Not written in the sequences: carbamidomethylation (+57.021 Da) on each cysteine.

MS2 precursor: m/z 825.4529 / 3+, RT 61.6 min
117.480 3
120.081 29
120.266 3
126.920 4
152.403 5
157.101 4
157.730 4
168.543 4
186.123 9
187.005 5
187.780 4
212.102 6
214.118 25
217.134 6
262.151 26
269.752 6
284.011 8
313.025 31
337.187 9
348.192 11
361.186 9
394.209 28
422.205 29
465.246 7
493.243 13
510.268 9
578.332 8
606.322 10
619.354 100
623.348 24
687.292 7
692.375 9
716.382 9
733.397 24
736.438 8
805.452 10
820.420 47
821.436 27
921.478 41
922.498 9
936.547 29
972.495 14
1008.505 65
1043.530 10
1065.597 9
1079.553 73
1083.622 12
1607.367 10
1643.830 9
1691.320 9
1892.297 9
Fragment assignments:
262.15 → y2
619.35 → y5
733.40 → y6
820.42 → y7
921.48 → y8
1008.51 → y9
1079.55 → y10
510.27 → b6
623.35 → b7
736.44 → b8
936.55 → b10
1083.62 → b11
716.38 → y6-NH3
422.21 → b5-NH3
493.24 → b6-NH3
606.32 → b7-NH3
805.45 → b9-H2O
1065.60 → b11-H2O
186.12 → int. VN-CO
212.10 → int. PN
214.12 → int. VN
348.19 → int. SLF
361.19 → int. FVN
120.08 → immonium F
Candidate: GPNGLAILSLFVNVASTSNPFLSR (confidence 99%)
PTMs: none
Molecular formula: C112H180N30O33
Calculated mass: 2473.3329 Da
Intensity explained: 71%
Cleavages seen: 12 of 23
From protein: Carbonic anhydrase-related protein 11 (CA11, O75493)
Measured neutral mass: 2473.337 Da
Order not shown by the fragments: G1-A6, S9-L10, V12-V14, P20-L22, S23-R24

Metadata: Biological source: Homo sapiens. Proteins were subjected to digestion with trypsin. The technique used to fragment the peptides was HCD.